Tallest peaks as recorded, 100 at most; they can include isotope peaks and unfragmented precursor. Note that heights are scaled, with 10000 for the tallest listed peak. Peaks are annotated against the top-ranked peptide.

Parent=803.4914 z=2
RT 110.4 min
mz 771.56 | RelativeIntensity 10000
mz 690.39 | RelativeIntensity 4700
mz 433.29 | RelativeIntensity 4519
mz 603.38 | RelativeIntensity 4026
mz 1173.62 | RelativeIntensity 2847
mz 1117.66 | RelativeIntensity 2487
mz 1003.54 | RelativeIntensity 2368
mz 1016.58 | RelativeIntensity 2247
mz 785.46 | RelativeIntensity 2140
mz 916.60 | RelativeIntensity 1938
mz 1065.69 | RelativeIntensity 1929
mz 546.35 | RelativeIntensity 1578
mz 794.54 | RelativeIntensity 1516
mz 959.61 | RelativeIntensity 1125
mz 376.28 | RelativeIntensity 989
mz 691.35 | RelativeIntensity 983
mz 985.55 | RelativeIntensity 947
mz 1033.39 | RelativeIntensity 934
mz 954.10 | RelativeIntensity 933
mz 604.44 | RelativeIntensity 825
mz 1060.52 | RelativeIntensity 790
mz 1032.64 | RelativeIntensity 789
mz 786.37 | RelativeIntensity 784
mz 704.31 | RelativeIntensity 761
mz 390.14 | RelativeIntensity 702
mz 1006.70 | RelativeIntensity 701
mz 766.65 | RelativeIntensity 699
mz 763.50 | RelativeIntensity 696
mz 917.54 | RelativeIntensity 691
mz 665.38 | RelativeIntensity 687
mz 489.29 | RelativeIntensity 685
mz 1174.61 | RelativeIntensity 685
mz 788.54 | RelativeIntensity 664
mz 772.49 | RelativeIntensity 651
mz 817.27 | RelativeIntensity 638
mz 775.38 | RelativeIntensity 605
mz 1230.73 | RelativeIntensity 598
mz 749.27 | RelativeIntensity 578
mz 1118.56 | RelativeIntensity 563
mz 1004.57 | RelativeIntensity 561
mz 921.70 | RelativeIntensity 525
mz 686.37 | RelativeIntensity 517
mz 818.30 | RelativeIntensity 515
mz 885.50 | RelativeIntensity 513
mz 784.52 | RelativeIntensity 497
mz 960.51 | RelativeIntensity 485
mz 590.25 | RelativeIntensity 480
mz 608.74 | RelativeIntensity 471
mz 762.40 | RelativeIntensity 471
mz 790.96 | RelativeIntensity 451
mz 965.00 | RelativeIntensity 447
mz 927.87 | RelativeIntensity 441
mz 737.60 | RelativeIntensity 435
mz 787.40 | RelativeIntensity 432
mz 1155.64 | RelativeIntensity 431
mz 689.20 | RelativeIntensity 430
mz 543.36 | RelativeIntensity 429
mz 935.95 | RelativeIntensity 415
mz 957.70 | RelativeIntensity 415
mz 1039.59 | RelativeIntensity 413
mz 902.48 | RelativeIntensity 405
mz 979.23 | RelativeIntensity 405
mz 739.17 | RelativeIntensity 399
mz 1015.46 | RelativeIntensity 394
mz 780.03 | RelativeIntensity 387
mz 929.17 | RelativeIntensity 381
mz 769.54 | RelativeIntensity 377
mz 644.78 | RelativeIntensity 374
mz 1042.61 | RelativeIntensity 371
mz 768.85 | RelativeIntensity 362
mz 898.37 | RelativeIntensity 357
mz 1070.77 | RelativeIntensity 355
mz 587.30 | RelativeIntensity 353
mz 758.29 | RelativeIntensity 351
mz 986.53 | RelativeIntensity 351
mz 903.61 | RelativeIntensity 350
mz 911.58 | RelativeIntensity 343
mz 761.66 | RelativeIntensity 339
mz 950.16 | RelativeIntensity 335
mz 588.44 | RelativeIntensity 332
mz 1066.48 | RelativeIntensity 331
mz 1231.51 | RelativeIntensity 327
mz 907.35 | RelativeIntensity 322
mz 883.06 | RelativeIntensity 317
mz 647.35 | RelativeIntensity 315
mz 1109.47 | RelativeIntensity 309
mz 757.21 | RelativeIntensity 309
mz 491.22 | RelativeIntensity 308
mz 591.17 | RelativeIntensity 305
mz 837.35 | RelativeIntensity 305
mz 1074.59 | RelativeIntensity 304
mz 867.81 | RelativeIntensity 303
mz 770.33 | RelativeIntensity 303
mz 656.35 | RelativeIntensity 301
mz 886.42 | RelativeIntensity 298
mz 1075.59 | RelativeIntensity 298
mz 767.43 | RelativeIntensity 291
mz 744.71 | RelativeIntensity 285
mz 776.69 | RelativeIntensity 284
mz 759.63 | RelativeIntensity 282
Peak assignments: 376.28 y1 +K[TMT6plex], 433.29 y2 +G, 546.35 y3 +I, 603.38 y4 +G, 690.39 y5 +S, 902.48 y7 +VI, 959.61 y8 +G, 1016.58 y9 +G, 1117.66 y10 +T, 390.14 b3 +YIL, 489.29 b4 +V, 590.25 b5 +T, 647.35 b6 +G, 704.31 b7 +G, 916.60 b9 +VI, 1003.54 b10 +S, 1060.52 b11 +G, 1173.62 b12 +I, 1230.73 b13 +G, 885.50 y7-NH3, 686.37 b7-H2O, 985.55 b10-H2O, 1042.61 b11-H2O, 1155.64 b12-H2O, 785.46 b8-H2O or y6-H2O, 794.54 parent-H2O^2, 604.44 y4 M+1, 691.35 y5 M+1, 886.42 y7-NH3 M+1, 917.54 b9 M+1, 960.51 y8 M+1, 986.53 b10-H2O M+1, 1004.57 b10 M+1, 1118.56 y10 M+1, 1174.61 b12 M+1
Possible identities:
- YILVTGGVISGIGK[TMT6plex], confident
Modifications: a TMT 6/10/11-plex tag on K14
Formula: C72[13C]4H129N16[15N]O20
Monoisotopic mass: 1604.9704 Da
Bonds covered: 10 of 13
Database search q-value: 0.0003
Measured neutral mass: 1604.968 Da
Residues the ladder does not order: Y1-L3, V8-I9

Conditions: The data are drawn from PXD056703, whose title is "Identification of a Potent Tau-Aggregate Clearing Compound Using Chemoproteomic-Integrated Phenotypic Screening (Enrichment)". The sample originates from Homo sapiens. Experimental condition: strain: SH-SY5Y; material: cell lysate; extract: streptavidin enrichment of probe-labelled proteins. Digested with trypsin. Peptides were fragmented with CID and the spectra were recorded on Orbitrap Fusion Lumos. Fragments were measured at unit resolution, so match them within 0.5 m/z.